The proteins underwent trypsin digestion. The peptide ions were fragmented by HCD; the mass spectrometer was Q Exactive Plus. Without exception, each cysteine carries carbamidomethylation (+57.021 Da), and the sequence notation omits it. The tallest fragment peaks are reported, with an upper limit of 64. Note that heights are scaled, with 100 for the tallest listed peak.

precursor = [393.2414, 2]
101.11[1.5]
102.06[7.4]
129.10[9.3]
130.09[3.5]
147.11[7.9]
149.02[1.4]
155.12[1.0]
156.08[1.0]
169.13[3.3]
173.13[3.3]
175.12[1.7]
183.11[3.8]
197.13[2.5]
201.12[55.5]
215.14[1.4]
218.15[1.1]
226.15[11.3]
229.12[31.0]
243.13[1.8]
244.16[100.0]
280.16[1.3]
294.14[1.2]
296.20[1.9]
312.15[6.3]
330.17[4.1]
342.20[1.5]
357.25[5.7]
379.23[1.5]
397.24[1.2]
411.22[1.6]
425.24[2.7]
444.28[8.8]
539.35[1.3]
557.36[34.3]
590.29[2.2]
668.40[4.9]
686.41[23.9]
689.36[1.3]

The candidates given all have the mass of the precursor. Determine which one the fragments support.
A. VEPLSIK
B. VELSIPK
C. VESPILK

B, i.e. VELSIPK.

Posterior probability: 99%
Peaks accounted for: 101.11: K immonium; 102.06: E immonium; 129.10: y1-18; 130.09: y1-17; 147.11: y1; 201.12: a2; 215.14: EL-28 internal; 226.15: y2-18; 229.12: b2; 243.13: EL internal; 244.16: y2; 312.15: ELS-18 internal; 330.17: ELS internal; 342.20: b3; 357.25: y3; 411.22: b4-18; 444.28: y4; 539.35: y5-18; 557.36: y5; 668.40: y6-18; 686.41: y6